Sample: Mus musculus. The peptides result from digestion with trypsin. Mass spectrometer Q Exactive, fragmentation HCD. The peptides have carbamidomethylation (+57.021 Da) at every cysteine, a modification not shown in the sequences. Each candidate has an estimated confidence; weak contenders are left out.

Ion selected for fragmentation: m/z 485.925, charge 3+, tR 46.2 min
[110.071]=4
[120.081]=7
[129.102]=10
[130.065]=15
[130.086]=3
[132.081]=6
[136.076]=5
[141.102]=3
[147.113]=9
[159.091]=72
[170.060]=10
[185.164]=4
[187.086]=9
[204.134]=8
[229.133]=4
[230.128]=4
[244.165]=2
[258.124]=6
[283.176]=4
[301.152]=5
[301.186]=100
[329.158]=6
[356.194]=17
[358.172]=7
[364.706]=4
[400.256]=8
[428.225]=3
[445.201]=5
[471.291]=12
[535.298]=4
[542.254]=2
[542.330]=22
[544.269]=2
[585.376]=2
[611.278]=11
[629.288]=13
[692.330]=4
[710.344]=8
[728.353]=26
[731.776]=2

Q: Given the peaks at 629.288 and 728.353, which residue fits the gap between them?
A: The gap comes to 99.065. The residue that fits is valine (V), residue mass 99.068.

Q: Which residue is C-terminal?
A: Lysine (K).

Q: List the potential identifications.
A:
1. K[GG]DSPSVWAAVPGK - confident

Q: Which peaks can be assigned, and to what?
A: y1-18 = 129.10; y1-17 = 130.09; y1 = 147.11; imm W = 159.09; y2 = 204.13; int(WA-28) = 230.13; int(WA) = 258.12; y3-18 = 283.18; y3 = 301.19; int(WAA) = 329.16; y7-17^2 = 356.19; b2 = 358.17; y7^2 = 364.71; y4 = 400.26; int(VWAA) = 428.23; b3 = 445.20; y5 = 471.29; b4 = 542.25; y6 = 542.33; b5-18 = 611.28; b5 = 629.29; b6-18 = 710.34; b6 = 728.35

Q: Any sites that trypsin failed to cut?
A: No missed cleavages.